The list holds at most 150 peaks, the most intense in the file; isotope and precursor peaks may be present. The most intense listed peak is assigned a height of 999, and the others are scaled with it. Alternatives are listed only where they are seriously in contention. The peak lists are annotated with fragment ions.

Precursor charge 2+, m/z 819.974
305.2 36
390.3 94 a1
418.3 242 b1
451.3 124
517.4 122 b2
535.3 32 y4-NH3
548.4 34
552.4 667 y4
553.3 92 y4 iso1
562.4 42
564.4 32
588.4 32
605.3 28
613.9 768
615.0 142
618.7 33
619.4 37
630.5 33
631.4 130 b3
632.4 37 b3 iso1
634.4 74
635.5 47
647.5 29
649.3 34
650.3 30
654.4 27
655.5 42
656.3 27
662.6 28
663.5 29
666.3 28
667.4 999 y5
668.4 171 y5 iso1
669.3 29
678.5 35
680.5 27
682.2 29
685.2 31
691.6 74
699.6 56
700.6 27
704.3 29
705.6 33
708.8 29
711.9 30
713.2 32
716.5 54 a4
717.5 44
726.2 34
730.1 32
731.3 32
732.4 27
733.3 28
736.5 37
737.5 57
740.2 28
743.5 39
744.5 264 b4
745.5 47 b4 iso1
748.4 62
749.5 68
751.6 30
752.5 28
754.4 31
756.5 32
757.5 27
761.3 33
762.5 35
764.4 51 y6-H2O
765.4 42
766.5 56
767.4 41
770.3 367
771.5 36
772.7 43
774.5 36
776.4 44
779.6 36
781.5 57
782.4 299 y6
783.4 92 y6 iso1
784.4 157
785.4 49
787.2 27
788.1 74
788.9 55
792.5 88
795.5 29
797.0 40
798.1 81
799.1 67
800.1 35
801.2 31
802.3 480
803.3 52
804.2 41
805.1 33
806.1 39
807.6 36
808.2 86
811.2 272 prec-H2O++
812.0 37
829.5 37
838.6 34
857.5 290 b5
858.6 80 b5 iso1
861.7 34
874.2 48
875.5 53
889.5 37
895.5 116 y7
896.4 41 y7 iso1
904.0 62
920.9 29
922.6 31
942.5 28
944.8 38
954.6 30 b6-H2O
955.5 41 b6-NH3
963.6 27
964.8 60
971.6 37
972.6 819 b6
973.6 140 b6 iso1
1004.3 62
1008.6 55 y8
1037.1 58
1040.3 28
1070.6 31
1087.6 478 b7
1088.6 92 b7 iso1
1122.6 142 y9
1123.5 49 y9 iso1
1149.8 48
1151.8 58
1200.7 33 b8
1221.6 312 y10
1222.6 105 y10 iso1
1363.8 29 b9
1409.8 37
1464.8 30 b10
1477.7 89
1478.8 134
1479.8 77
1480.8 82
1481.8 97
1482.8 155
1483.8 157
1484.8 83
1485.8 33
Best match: [+304.2071]-IVNLLN[+0.9840]DLYTR [99%]
Modified residues: a TMTpro tag on the N-terminus and deamidation on N6 | Chemical formula: C68[13C]7H124N16[15N]2O22 | Calculated mass: 1637.9313 Da | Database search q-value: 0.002 | Residues whose order the peaks leave open: none

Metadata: The sample is from Rattus norvegicus. Recorded for this sample: strain: Sprague Dawley; material: supraoptic nucleus (neuronal cell bodies); group: treatments mixed within TMT plex: control and 48 h water deprivation; fraction: 13. Digestion of the proteins employed trypsin. The peptide ions were fragmented by CID; the mass spectrometer was Orbitrap Fusion Lumos. Fragments were measured at unit resolution, so match them within 0.5 m/z.